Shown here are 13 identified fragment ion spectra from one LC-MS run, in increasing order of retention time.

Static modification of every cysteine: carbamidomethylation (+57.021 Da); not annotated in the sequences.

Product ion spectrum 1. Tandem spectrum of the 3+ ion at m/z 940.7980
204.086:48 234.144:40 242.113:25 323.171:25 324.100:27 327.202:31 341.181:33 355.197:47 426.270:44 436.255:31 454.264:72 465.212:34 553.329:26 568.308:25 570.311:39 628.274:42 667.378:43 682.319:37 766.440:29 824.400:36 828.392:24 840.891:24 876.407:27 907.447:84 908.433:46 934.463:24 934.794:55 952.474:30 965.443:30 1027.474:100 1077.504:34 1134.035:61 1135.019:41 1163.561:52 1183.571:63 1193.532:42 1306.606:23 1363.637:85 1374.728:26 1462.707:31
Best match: VPGSIVNVSSQASMVGLNNHTVYCASK picked at isotope +1
Confidence: 99%
Also possible: -
Cleavages seen: 16 of 26; Precursor neutral mass: 2819.372 Da (M+1 peak); Order not fixed by the main ion series: V1-S4, S9-Q11, S13-M14, T21-V22, C24-A25, S26-K27
Fragment assignments: y19^2 = 1027.474 | y12 = 1363.637 | b5 = 454.264 | y22^2 = 1183.571 | y21^2 = 1134.035 | parent-NH3^3 = 934.794 | int. PGSI = 355.197 | a5 = 426.270 | b7 = 667.378 | y5 = 628.274 | y10 = 1193.532 | y2 = 234.144 | y12^2 = 682.319 | y4 = 465.212 | b4 = 341.181 | y13 = 1462.707 | b5-H2O = 436.255 | int. IVN = 327.202 | y8 = 965.443 | b8 = 766.440 | int. YC = 324.100 | y16^2 = 876.407 | b6 = 553.329 | int. PGSIVN = 568.308 | b4-H2O = 323.171 | int. PGS = 242.113 | parent-H2O^3 = 934.463 | y15^2 = 840.891 | y7 = 828.392 | y11 = 1306.606

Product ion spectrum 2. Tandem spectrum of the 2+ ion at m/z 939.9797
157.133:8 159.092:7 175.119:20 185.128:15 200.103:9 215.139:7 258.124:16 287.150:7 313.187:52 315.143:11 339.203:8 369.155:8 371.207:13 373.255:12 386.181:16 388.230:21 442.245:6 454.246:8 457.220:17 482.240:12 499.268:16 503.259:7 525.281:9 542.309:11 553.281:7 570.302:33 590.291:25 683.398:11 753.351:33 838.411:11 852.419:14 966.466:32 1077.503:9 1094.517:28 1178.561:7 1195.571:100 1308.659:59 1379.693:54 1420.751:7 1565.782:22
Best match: LAQWAITQNVYSDNVR picked at isotope +1
Confidence: 99%
Also possible: -
Cleavages seen: 13 of 15; Precursor neutral mass: 1877.945 Da (M+1 peak); Order not fixed by the main ion series: L1-A2, N14-V15
Fragment assignments: y10 = 1195.571 | y11 = 1308.659 | y12 = 1379.693 | b3 = 313.187 | b5 = 570.302 | y6 = 753.351 | y8 = 966.466 | y9 = 1094.517 | y5 = 590.291 | y13 = 1565.782 | y3 = 388.230 | y1 = 175.119 | int. AQWA = 457.220 | int. AQW = 386.181 | int. WA = 258.124 | b4 = 499.268 | b2 = 185.128 | y7 = 852.419 | y3-NH3 = 371.207 | b4-NH3 = 482.240 | a5 = 542.309 | b6 = 683.398 | y14-H2O^2 = 838.411 | int. QW = 315.143 | int. AQ = 200.103 | y9-NH3 = 1077.503 | a2 = 157.133 | b5-NH3 = 553.281 | int. QW-CO = 287.150 | Imm-W = 159.092 | y10-NH3 = 1178.561 | int. IT = 215.139 | y4 = 503.259

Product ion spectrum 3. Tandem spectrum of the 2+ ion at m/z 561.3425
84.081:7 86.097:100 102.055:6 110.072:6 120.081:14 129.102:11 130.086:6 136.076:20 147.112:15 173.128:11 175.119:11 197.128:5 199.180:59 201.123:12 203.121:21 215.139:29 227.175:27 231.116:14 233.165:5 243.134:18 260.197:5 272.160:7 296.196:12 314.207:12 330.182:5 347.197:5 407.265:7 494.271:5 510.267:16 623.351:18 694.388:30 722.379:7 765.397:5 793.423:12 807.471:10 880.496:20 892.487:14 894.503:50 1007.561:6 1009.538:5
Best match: LLSLAIYATR picked at isotope +1
Confidence: 99%
Also possible: -
Cleavages seen: 6 of 9; Precursor neutral mass: 1120.670 Da (M+1 peak); Order not fixed by the main ion series: Y7-T9
Fragment assignments: Imm-L/I = 86.097 | a2 = 199.180 | y8 = 894.503 | y6 = 694.388 | b2 = 227.175 | Imm-Y = 136.076 | y5 = 623.351 | y4 = 510.267 | b3 = 314.207 | b3-H2O = 296.196 | int. LS = 201.123 | y1 = 175.119 | int. LS-CO = 173.128 | y7 = 807.471 | int. SLA = 272.160

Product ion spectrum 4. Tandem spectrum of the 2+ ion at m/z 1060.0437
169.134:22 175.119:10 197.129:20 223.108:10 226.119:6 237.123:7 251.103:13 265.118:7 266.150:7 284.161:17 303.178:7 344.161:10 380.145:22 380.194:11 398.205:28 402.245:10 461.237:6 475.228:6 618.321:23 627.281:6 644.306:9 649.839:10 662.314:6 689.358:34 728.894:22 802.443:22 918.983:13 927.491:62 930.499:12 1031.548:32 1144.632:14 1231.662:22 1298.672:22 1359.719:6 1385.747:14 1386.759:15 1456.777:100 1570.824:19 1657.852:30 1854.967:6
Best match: YTPVSNPQSLTQLASEVQR picked at isotope +1
Confidence: 99%
Also possible: -
Cleavages seen: 15 of 18; Precursor neutral mass: 2118.073 Da (M+1 peak); Order not fixed by the main ion series: Y1-T2, P3-V4, S15-E16
Fragment assignments: y13 = 1456.777 | y17^2 = 927.491 | y6 = 689.358 | y9 = 1031.548 | y15 = 1657.852 | int. PVSN = 398.205 | y5 = 618.321 | int. PV-CO = 169.134 | y11 = 1231.662 | y13^2 = 728.894 | y7 = 802.443 | int. PV = 197.129 | y14 = 1570.824 | int. PVS = 284.161 | y10 = 1144.632 | y17-NH3^2 = 918.983 | y8 = 930.499 | y1 = 175.119 | y3 = 402.245 | b3-H2O = 344.161 | b6-H2O = 644.306 | b2 = 265.118 | int. PVS-H2O = 266.150 | y2 = 303.178 | a2 = 237.123 | b4 = 461.237 | int. PQ = 226.119 | b6 = 662.314 | y12 = 1359.719

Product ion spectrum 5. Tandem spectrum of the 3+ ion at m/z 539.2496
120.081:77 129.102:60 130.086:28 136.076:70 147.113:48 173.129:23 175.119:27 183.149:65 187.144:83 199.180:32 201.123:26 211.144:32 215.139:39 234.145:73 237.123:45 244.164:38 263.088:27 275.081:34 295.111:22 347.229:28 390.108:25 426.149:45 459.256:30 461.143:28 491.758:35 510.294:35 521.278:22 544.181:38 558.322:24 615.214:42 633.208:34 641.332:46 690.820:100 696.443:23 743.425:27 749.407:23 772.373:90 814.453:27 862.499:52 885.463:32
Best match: NCDATAPLMMYISK picked at isotope +1
Confidence: 99%
Also possible: -
Cleavages seen: 11 of 13; Precursor neutral mass: 1614.727 Da (M+1 peak); Order not fixed by the main ion series: N1-C2, T5-A6
Fragment assignments: y6 = 772.373 | y2 = 234.145 | Imm-Y = 136.076 | y1-H2O = 129.102 | y1 = 147.113 | y5 = 641.332 | int. MMY = 426.149 | b6-H2O = 615.214 | b5-H2O = 544.181 | y4 = 510.294 | y8^2 = 491.758 | b2 = 275.081 | y7 = 885.463 | y3 = 347.229 | b4 = 461.143 | y1-NH3 = 130.086 | b3 = 390.108

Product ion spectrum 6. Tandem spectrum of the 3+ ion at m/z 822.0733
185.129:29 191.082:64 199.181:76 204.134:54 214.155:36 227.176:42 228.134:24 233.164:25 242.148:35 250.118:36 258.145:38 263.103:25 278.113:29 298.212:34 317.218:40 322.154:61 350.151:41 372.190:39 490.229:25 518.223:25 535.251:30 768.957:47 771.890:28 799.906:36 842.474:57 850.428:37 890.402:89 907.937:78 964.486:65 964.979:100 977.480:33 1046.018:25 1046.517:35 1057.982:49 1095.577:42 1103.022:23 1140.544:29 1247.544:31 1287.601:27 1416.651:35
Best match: SGINYIDTGPWYGHGVAEEVLGK picked at isotope +2
Confidence: 90%
Also possible: -
Cleavages seen: 9 of 22; Precursor neutral mass: 2463.198 Da (M+2 peak); Order not fixed by the main ion series: S1-I3, G9-Y12, G13-V20, G22-K23
Fragment assignments: y18^2+i = 964.979 | y17^2 = 907.937 | y18^2 = 964.486 | y2 = 204.134 | y11 = 1095.577 | y3 = 317.218 | b4 = 372.190 | b3 = 258.145 | y16^2 = 850.428 | y15^2 = 799.906 | y19^2+i = 1046.517 | b5 = 535.251 | y19^2 = 1046.018 | b5-NH3 = 518.223 | int. GVA = 228.134 | y20^2 = 1103.022

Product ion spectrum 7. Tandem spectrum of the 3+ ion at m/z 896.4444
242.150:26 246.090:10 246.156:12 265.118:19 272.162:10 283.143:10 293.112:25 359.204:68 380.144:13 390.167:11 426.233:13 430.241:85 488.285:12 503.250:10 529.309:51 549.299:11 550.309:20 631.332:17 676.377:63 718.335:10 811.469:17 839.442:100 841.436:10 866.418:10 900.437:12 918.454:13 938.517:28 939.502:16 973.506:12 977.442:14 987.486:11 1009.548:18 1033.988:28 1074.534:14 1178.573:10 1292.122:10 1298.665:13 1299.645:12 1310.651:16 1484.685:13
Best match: YEPISQSIGVQSSGDEAVYFVAPSR picked at isotope +1
Confidence: 98%
Also possible: -
Cleavages seen: 15 of 24; Precursor neutral mass: 2686.311 Da (M+1 peak); Order not fixed by the main ion series: Y1-E2, S5-Q6, S7-I8, G9-V10, G14-E16, P23-R25
Fragment assignments: y7 = 839.442 | y4 = 430.241 | y3 = 359.204 | y6 = 676.377 | y5 = 529.309 | y8 = 938.517 | b2 = 293.112 | a2 = 265.118 | y9 = 1009.548 | y12 = 1310.651 | b10 = 1074.534 | int. PISQ = 426.233 | y14 = 1484.685 | b8 = 918.454 | b8-H2O = 900.437 | b3 = 390.167 | b6 = 718.335 | b4 = 503.250

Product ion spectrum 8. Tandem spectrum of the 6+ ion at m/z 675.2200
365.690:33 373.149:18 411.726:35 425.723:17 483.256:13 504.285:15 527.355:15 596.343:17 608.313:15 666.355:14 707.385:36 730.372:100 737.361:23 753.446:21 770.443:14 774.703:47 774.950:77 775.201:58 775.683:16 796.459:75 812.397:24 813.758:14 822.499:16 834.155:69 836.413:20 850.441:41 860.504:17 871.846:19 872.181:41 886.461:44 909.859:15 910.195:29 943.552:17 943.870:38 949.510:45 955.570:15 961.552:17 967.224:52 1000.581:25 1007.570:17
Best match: LEATGHQLVPVATNLIDLLWTDRPARPTNPVKPLAVK picked at isotope +2
Confidence: 85%
Also possible: -
Cleavages seen: 11 of 36; Precursor neutral mass: 4045.276 Da (M+2 peak); Order not fixed by the main ion series: L1-Q7, P10-V11, D17-D22, R23-K32, P33-K37
Fragment assignments: y21^3 = 796.459 | y22^3 = 834.155 | y26^3 = 967.224 | b9 = 949.510 | b8 = 850.441 | y23^3+i = 872.181 | b14-H2O^2 = 707.385 | y24^3+i = 910.195 | b7 = 737.361 | y23^3 = 871.846 | y25^3 = 943.552 | b8^2 = 425.723 | int. PVATNL = 596.343 | y15^2 = 822.499 | y5 = 527.355 | y24^3 = 909.859 | int. PVATN = 483.256

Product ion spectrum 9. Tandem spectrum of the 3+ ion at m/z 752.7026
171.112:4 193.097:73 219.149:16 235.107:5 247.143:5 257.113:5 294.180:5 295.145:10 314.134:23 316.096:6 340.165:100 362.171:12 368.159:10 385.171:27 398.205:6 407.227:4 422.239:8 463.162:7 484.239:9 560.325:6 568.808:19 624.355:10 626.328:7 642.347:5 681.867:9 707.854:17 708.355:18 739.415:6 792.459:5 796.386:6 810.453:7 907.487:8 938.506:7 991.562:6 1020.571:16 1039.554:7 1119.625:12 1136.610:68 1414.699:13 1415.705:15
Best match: VFDMSFIPGLVDHPEYPYK picked at isotope +2
Confidence: 85%
Also possible: -
Cleavages seen: 5 of 18; Precursor neutral mass: 2255.086 Da (M+2 peak); Order not fixed by the main ion series: V1-F2, M4-I7, P8-H13, P14-Y16, P17-K19
Fragment assignments: y12^2+i = 708.355 | y12^2 = 707.854 | a2 = 219.149 | y12+i = 1415.705 | y12 = 1414.699 | b3 = 362.171 | y6 = 796.386 | b2 = 247.143 | y3 = 407.227

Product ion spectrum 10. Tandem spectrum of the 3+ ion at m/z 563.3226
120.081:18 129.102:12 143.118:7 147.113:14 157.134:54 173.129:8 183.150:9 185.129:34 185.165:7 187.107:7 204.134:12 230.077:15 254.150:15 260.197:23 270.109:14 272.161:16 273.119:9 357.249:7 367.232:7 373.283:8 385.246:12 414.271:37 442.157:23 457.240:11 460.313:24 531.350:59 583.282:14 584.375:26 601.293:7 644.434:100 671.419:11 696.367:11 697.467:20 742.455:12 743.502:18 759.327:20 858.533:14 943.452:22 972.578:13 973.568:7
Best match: ALSGQGSINDVIASILK picked at isotope +2
Confidence: 99%
Also possible: -
Cleavages seen: 13 of 16; Precursor neutral mass: 1686.946 Da (M+2 peak); Order not fixed by the main ion series: A1-L2, G4-Q5, G6-S7
Fragment assignments: y6 = 644.434 | y5 = 531.350 | a2 = 157.134 | b2 = 185.129 | y4 = 460.313 | y2 = 260.197 | b10 = 943.452 | y7 = 743.502 | b3 = 272.161 | b3-H2O = 254.150 | int. ND = 230.077 | y1 = 147.113 | y8 = 858.533 | b7-H2O = 583.282 | y9 = 972.578 | int. IASI = 385.246 | y1-H2O = 129.102 | b5 = 457.240 | b8-H2O = 696.367 | int. SGQ = 273.119 | y3 = 373.283 | b7 = 601.293

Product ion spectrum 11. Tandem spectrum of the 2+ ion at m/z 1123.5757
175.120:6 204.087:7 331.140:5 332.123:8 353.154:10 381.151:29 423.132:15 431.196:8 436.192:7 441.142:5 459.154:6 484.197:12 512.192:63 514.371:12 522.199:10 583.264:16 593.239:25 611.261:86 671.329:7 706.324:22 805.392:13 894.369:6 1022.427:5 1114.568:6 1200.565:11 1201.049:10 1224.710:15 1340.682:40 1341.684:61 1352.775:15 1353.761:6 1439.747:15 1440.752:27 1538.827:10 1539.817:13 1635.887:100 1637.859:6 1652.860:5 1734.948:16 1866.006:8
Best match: DFCVALVVPNQQNLEDLAAK picked at isotope +2
Confidence: 90%
Also possible: -
Cleavages seen: 6 of 19; Precursor neutral mass: 2245.137 Da (M+2 peak); Order not fixed by the main ion series: D1-C3, P9-K20
Fragment assignments: y12+i = 1341.684 | y12 = 1340.682 | y13+i = 1440.752 | b5 = 593.239 | b6 = 706.324 | b3 = 423.132 | y13 = 1439.747 | b7 = 805.392 | b4 = 522.199 | y14 = 1538.827

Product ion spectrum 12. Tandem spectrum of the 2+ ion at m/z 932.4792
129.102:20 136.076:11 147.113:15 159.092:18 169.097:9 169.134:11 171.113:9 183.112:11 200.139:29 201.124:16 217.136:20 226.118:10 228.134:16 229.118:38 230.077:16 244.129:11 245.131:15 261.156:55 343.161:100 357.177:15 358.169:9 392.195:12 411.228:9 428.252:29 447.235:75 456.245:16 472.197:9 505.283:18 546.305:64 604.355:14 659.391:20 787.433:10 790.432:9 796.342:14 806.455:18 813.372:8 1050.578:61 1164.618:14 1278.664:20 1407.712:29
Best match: LDNIENNPFFIVWNK picked at isotope +1
Confidence: 99%
Also possible: -
Cleavages seen: 12 of 14; Precursor neutral mass: 1862.944 Da (M+1 peak); Order not fixed by the main ion series: L1-D2, P8-F9
Fragment assignments: b3 = 343.161 | y3 = 447.235 | y4 = 546.305 | y8 = 1050.578 | y2 = 261.156 | b2 = 229.118 | int. NI-CO = 200.139 | a4 = 428.252 | y11 = 1407.712 | y1-H2O = 129.102 | y5 = 659.391 | y10 = 1278.664 | y6 = 806.455 | Imm-W = 159.092 | int. PFFI = 505.283 | a2 = 201.124 | int. DN = 230.077 | int. NI = 228.134 | b4 = 456.245 | int. PF = 245.131 | int. NIE = 357.177 | y1 = 147.113 | y9 = 1164.618 | b7-NH3 = 796.342 | int. PFF = 392.195 | y2-NH3 = 244.129 | int. PFFIVW = 790.432 | b7 = 813.372

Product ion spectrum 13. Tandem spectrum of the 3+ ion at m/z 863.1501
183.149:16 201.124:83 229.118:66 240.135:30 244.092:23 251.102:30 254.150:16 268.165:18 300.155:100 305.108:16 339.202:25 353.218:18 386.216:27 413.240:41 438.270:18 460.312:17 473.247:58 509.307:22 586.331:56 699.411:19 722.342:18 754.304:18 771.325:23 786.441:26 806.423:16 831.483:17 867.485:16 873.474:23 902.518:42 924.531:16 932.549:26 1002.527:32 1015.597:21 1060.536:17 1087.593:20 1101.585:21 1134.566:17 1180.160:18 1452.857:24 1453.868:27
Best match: DIALVEDLHQPIQVLAEEISLLK picked at isotope +1
Confidence: 85%
Also possible: -
Cleavages seen: 8 of 22; Precursor neutral mass: 2586.428 Da (M+1 peak); Order not fixed by the main ion series: D1-I2, V5-Q10, P11-V14, E17-I19, S20-K23
Fragment assignments: b3 = 300.155 | a2 = 201.124 | b2 = 229.118 | y8 = 902.518 | b4 = 413.240 | y13+i = 1453.868 | int. QPI = 339.202 | y13 = 1452.857 | y9 = 1015.597 | y19^2 = 1087.593 | int. PIQV = 438.270 | y7 = 831.483 | b10 = 1134.566 | y4 = 460.312

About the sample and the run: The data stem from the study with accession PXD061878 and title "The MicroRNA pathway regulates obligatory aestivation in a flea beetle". The biological source of the sample is Psylliodes chrysocephalus. Sample details: material: whole body, adult females (pool of 4). The proteins underwent trypsin digestion. Acquisition: HCD on Q Exactive.